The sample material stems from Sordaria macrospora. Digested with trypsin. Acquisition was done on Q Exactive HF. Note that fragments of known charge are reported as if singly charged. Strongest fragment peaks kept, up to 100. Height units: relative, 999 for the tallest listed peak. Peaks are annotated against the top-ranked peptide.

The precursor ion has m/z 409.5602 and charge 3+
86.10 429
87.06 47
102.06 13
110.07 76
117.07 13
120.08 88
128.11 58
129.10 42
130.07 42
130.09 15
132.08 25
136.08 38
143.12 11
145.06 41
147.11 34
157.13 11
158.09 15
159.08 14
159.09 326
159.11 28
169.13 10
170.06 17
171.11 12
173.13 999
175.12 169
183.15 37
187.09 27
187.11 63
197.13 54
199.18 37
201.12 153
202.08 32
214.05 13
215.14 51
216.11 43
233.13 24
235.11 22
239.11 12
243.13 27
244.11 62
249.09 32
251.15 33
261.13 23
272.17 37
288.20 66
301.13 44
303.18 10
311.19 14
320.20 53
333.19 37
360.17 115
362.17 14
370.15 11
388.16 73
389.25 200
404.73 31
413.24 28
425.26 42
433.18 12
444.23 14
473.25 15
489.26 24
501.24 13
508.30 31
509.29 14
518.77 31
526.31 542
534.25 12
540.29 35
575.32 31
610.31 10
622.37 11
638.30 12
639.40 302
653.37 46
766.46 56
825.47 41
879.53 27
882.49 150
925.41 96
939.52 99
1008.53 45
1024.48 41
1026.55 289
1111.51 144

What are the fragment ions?
y1 at 175.12, y2 at 288.20, y3 at 389.25, y4 at 526.31, y5 at 639.40, y5++ at 320.20, y6 at 825.47, y6++ at 413.24, y7 at 882.49, y8 at 939.52, y9 at 1026.55, b2 at 201.12, y1-NH3 at 158.09, y4-H2O at 508.30, y4-NH3 at 509.29, y5-NH3 at 622.37, y5-H2O++ at 311.19, y6-NH3++ at 404.73, y9-H2O at 1008.53, a2 at 173.13, SG-CO internal at 117.07, SG internal at 145.06, TL-H2O internal at 197.13, SGG internal at 202.08, TL internal at 215.14, GW-CO internal at 216.11, HT internal at 239.11, GW internal at 244.11, LH internal at 251.15, GGW internal at 301.13, SGGW internal at 388.16, L/I immonium at 86.10, H immonium at 110.07, W immonium at 159.09

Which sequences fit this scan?
SLSGGWLHTLR
Probability correct: 99%

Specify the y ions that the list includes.
y1, y2, y3, y4, y5, y6, y7, y8 and y9.

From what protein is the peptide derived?
Modin (SMACR_07734, A0A8S8ZJ22), residues 44 to 54.

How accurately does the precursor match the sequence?
m/z calculated: 409.5595. Resulting error: +1.6 ppm.